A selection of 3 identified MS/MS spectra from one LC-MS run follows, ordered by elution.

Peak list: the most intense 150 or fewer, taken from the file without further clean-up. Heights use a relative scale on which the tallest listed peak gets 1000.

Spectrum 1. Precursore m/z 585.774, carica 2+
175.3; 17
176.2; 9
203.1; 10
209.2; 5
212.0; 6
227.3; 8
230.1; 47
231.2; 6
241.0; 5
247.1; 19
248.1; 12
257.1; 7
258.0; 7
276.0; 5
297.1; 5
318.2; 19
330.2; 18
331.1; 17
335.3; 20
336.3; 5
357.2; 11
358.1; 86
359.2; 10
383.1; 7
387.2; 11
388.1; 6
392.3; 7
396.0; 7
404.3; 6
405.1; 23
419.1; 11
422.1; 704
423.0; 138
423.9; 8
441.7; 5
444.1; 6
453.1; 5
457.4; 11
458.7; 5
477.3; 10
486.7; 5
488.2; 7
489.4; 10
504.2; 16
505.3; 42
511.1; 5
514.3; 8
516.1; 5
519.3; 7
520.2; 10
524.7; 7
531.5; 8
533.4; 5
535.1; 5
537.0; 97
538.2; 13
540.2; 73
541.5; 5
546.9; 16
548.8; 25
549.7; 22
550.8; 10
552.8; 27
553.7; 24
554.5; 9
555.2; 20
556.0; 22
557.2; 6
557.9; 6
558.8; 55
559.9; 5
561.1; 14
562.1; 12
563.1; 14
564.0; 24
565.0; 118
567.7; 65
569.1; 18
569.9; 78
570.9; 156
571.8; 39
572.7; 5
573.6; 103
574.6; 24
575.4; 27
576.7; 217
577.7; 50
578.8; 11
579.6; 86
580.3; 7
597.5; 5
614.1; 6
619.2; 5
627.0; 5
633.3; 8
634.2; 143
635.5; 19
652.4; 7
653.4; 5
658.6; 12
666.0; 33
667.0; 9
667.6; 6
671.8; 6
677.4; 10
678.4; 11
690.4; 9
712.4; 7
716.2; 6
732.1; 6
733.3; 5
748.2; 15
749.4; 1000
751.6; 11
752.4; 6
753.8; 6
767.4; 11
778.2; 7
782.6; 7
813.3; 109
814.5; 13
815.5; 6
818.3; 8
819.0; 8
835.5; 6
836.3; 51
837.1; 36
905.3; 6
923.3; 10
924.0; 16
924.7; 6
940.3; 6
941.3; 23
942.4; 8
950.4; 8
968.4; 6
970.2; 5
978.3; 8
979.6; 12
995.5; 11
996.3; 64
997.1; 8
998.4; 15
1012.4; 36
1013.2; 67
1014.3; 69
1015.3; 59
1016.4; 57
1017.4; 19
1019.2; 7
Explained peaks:
| m/z | ion |
|---|---|
| 422.1 | y3 +SC(+57.02)R |
| 537.0 | y4 +D |
| 666.0 | y5 +E |
| 813.3 | y6 +F |
| 358.1 | b1 +(+229.16)-Q |
| 505.3 | b2 +F |
| 634.2 | b3 +E |
| 749.4 | b4 +D |
| 836.3 | b5 +S |
| 996.3 | b6 +C(+57.02) |
| 405.1 | y3-NH3 |
| 576.7 | prec-H2O++ |
| 359.2 | b1 13C |
| 423.0 | y3 13C |
| 538.2 | y4 13C |
| 667.0 | y5 13C |
Ranking:
- (+229.16)-QFEDSC(+57.02)R (99%)
Modified residues: a TMT 6/10/11-plex tag on the N-terminus and carbamidomethylation on C6 | Monoisotopic mass: 1169.5338 Da | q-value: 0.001 | Neutral mass: 1169.533 Da

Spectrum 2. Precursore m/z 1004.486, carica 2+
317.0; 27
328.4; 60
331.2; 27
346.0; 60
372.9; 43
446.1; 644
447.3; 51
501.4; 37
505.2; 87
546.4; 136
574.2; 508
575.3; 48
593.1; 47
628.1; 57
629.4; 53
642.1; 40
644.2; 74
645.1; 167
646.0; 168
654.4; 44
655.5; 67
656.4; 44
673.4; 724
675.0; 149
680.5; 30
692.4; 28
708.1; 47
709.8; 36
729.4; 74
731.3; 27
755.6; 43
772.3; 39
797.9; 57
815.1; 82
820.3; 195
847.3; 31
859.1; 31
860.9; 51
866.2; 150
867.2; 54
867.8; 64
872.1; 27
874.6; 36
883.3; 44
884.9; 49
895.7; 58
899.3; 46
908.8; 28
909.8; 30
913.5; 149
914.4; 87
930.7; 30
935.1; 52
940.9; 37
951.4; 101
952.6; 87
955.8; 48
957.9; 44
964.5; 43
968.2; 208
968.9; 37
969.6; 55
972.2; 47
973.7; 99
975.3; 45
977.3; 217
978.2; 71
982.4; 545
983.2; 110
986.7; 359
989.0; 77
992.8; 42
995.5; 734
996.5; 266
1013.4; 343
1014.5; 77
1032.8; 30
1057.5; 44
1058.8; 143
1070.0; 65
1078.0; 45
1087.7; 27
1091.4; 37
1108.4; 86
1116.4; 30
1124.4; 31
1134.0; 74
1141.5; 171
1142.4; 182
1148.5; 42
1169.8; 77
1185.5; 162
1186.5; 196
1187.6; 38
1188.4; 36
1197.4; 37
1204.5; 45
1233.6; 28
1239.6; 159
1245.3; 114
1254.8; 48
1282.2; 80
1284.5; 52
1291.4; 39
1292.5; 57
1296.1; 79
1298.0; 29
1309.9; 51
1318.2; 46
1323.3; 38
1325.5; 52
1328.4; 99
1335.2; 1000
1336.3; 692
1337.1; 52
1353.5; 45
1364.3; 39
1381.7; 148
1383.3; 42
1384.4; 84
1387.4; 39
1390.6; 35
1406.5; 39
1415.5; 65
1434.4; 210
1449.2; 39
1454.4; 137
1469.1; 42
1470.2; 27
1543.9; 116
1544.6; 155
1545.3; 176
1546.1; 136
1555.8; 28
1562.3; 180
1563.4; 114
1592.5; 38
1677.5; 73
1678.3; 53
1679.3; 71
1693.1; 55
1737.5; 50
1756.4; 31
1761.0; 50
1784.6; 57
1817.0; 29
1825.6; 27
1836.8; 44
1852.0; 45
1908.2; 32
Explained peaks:
| m/z | ion |
|---|---|
| 372.9 | y3 +TPR |
| 593.1 | y5 +GY |
| 866.2 | y7 +WS |
| 1335.2 | y11 |
| 1434.4 | y12 +V |
| 446.1 | b2 +(+229.16)-TD |
| 574.2 | b3 +Q |
| 673.4 | b4 +V |
| 1013.4 | b7 +PQD |
| 1142.4 | b8 +E |
| 1328.4 | b9 +W |
| 1415.5 | b10 +S |
| 977.3 | y8-H2O |
| 1544.6 | y13-H2O |
| 1124.4 | b8-H2O |
| 1454.4 | b11-H2O |
| 546.4 | a3 |
| 645.1 | a4 |
| 575.3 | b3 13C |
| 867.2 | y7 13C |
| 1014.5 | b7 13C |
| 1336.3 | y11 13C |
Ranking:
- (+229.16)-TDQVPQDEWSGYTPR (99%)
Modified residues: a TMT 6/10/11-plex tag on the N-terminus | Monoisotopic mass: 2006.9537 Da | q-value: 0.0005 | Neutral mass: 2006.957 Da

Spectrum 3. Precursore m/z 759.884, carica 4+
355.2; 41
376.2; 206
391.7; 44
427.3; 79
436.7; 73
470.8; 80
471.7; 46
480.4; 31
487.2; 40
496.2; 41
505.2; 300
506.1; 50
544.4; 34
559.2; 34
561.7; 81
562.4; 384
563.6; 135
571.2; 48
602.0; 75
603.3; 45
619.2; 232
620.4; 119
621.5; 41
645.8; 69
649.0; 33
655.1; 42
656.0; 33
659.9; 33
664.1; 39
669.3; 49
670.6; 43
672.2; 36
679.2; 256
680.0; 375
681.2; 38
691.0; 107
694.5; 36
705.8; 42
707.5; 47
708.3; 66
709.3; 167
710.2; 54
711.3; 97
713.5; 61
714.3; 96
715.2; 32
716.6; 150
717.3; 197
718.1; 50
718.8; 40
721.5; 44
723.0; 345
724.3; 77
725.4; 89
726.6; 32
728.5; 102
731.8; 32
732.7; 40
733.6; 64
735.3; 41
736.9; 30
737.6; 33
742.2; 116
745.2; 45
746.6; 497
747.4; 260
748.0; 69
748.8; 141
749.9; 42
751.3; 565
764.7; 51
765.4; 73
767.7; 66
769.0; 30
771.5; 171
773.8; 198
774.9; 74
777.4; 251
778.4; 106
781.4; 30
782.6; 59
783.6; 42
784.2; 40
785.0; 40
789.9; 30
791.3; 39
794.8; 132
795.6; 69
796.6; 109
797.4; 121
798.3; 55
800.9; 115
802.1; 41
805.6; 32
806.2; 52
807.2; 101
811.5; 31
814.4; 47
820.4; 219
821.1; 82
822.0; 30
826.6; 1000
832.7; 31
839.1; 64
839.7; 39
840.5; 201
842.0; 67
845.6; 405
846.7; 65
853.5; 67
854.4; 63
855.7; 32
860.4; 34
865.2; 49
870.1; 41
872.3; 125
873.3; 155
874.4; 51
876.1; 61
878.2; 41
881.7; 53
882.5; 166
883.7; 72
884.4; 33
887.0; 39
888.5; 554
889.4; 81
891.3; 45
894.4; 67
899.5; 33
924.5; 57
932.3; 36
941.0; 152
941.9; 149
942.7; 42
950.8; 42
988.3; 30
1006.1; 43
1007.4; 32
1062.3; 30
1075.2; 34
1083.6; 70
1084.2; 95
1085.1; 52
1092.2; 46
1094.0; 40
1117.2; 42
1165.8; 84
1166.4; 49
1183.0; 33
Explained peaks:
| m/z | ion |
|---|---|
| 376.2 | y1 +K(+229.16) |
| 505.2 | y2 +E |
| 619.2 | y3 +N |
| 746.6 | y10++ |
| 840.5 | y12++ +ST |
| 941.0 | y14++ +NS |
| 669.3 | b5 |
| 853.5 | b7 +LA |
| 679.2 | b12++ |
| 723.0 | b13++ +S |
| 506.1 | y2 13C |
| 620.4 | y3 13C |
Ranking:
- (+229.16)-LAALALASSENSSTPEEC(+57.02)EEVNEK(+229.16) (90%)
Modified residues: a TMT 6/10/11-plex tag on the N-terminus, carbamidomethylation on C18 and a TMT 6/10/11-plex tag on K24 | Monoisotopic mass: 3035.5011 Da | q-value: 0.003 | Neutral mass: 3035.507 Da

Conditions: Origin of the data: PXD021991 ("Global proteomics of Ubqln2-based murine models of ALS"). Organisms in this study: Homo sapiens and Mus musculus. Recorded for this sample: material: hippocampus; tmt channels: Ubqln2 knockout and wild type littermates mixed; method: TMT10-plex SPS-MS3, Orbitrap Fusion; fraction: 7. Proteins were digested with trypsin. Fragmented by CID. Fragments were measured at unit resolution, so match them within 0.5 m/z.